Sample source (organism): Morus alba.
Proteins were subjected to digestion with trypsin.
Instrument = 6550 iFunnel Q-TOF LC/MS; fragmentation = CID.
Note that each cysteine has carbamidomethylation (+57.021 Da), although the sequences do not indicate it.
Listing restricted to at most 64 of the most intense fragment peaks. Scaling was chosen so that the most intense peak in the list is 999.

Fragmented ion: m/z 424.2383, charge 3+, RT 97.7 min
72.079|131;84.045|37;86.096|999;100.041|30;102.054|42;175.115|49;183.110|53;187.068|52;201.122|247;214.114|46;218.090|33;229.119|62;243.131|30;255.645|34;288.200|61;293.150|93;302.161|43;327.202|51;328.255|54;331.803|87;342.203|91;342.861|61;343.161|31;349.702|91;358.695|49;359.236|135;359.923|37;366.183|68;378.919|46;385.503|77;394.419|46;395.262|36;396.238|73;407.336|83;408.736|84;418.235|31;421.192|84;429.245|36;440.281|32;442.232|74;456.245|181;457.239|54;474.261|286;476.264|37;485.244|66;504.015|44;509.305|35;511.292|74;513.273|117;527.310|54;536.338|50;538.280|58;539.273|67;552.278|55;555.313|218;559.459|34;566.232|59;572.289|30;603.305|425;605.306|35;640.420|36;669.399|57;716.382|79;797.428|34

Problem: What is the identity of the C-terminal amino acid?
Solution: R, arginine.

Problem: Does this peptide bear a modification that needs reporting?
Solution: No, there is none to report.

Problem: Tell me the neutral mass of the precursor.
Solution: 1269.693 Da, which is the difference m/z − 1.00728 multiplied by 3.

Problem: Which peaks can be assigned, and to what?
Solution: 175.115 = y1 +R, 288.200 = y2 +I, 359.236 = y3 +A, 474.261 = y4 +D, 603.305 = y5 +E, 302.161 = y5^2+, 716.382 = y6 +L, 358.695 = y6^2+, 229.119 = b2 +DL, 342.203 = b3 +I, 456.245 = b4 +N, 555.313 = b5 +V, 797.428 = b7 +LE, 457.239 = y4-NH3, 293.150 = y5-H2O^2+, 349.702 = y6-H2O^2+, 513.273 = y9-NH3^2+, 538.280 = b5-NH3, 201.122 = a2, 527.310 = a5, 418.235 = p-H2O^3+, 187.068 = DA internal, 243.131 = LE internal, 327.202 = INV internal, 440.281 = LINV internal, 72.079 = imm(V), 84.045 = imm(E-H2O), 86.096 = imm(L/I), 102.054 = imm(E)

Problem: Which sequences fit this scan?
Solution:
- DLINVLEDAIR (prob. 99%)